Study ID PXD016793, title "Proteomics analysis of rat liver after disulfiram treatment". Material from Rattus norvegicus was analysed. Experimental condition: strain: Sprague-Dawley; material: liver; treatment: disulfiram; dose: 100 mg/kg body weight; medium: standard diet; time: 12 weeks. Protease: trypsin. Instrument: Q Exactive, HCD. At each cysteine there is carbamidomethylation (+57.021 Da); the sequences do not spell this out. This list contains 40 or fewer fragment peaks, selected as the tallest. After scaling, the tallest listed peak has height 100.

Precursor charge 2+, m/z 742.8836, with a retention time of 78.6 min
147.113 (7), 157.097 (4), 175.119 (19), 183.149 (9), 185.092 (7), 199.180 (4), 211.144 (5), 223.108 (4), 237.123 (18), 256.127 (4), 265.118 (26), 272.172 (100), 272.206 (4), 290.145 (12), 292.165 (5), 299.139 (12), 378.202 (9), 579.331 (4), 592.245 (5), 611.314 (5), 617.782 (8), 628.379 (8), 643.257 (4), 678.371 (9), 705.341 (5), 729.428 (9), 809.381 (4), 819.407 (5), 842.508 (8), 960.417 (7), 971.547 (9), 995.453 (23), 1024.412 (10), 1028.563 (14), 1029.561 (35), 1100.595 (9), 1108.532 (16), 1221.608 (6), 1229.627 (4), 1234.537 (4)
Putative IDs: {"SPAEEEITPSAVVR": "secure, 99%"}
Formula: C63H105N17O24; Calculated mass: 1483.7518 Da; Mass error: +0.5 ppm; Matched intensity: 19%; Backbone bonds with an ion: 8 of 13; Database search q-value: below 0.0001; Source protein: Pleckstrin homology domain containing A6 (Plekha6, A0A8I6AI30); Position in protein: 899-912
Ion assignments:
a2+	157.10
y1+	175.12
b2+	185.09
b3+	256.13
y6+	628.38
b6+	643.26
y7+	729.43
y8+	842.51
y9+	971.55
y10+	1100.60
y11+	1229.63